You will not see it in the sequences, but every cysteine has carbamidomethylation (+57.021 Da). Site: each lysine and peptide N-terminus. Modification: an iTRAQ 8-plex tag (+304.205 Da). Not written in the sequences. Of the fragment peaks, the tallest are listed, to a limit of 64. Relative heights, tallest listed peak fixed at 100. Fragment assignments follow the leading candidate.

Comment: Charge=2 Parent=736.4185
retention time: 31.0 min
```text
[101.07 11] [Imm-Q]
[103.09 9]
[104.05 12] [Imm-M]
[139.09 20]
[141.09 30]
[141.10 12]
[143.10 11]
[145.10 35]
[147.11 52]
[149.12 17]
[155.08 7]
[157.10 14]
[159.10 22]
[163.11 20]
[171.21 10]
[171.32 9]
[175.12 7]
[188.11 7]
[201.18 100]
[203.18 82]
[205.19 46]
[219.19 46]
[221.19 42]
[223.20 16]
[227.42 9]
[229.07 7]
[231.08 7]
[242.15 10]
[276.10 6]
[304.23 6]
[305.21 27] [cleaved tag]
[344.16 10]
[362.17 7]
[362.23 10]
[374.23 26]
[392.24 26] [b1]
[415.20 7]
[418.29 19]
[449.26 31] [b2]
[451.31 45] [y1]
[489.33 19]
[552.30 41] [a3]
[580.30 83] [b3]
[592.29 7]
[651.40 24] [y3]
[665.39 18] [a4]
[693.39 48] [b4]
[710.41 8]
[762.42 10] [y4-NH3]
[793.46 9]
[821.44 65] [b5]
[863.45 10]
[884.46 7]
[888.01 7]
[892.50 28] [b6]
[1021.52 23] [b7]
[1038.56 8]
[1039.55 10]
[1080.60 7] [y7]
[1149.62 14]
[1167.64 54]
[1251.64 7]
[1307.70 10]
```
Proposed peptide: SGMLQAEK
Confidence in the match: confident
Formula: C49[13C]14H110N16[15N]2O19S
Precursor error: -6.9 ppm
Bonds covered: 7 of 7
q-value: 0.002
Measured neutral mass: 1470.822 Da
Residues whose order the peaks leave open: none

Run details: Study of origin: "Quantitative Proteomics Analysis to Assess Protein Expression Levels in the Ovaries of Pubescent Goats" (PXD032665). The biological material was derived from Capra hircus. Sample details: strain: Anhui white goat; material: ovary; itraq mix: prepubertal and pubertal ovaries. Peptides were produced with trypsin as the protease. The data come from Q Exactive HF.